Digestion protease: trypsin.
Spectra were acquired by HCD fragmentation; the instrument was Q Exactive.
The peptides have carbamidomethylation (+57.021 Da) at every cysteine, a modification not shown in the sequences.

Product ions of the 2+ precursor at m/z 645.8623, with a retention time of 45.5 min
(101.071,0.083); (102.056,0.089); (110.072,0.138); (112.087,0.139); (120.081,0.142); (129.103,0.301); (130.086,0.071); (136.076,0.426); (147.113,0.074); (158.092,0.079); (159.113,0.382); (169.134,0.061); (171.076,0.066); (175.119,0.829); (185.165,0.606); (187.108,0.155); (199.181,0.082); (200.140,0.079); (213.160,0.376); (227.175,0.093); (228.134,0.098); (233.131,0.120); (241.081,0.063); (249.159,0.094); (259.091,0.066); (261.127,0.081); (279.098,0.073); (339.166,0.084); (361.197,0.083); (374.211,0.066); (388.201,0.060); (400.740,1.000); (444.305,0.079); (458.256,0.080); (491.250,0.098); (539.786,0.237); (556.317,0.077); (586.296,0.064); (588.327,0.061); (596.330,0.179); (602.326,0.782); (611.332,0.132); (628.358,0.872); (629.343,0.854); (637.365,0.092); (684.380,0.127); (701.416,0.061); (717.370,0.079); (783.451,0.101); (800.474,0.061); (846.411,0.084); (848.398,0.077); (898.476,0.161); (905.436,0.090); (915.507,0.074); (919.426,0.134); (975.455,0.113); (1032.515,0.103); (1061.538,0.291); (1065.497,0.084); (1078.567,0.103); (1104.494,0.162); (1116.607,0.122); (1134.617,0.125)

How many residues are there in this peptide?
Length: 10 residues.

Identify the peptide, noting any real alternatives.
VLYDVQELRR
Conf.: 99%

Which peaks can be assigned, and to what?
101.071 [immonium Q], 102.056 [immonium E], 112.087 [immonium R-NH3], 136.076 [immonium Y], 158.092 [y1-NH3+], 175.119 [y1+], 185.165 [a2+], 200.140 [int. VQ-CO], 213.160 [b2+], 228.134 [int. VQ], 279.098 [int. YD], 400.740 [y6++], 444.305 [y3+], 458.256 [y7++], 491.250 [b4+], 539.786 [y8++], 556.317 [y4-NH3+], 596.330 [y9++], 684.380 [y5-NH3+], 783.451 [y6-NH3+], 800.474 [y6+], 898.476 [y7-NH3+], 915.507 [y7+], 1061.538 [y8-NH3+], 1078.567 [y8+], 1116.607 [b9+]